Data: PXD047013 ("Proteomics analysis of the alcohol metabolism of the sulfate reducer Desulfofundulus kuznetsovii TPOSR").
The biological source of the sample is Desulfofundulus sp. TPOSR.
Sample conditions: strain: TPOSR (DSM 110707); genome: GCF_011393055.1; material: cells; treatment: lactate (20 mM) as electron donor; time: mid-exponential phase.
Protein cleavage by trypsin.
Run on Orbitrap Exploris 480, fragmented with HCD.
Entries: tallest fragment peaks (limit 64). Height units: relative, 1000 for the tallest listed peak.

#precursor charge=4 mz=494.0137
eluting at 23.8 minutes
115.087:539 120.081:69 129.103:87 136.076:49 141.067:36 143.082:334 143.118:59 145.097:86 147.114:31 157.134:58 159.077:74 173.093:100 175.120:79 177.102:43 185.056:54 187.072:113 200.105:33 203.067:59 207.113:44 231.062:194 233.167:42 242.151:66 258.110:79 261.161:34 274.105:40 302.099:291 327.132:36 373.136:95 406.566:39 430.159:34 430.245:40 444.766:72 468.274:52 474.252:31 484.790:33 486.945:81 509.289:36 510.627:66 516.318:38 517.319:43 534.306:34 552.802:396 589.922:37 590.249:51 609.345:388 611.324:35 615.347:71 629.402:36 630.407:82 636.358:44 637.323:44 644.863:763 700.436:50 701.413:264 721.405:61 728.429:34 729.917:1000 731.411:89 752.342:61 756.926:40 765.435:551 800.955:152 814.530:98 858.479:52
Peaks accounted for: -
Peptide call: unassigned
Neutral mass: 1972.026 Da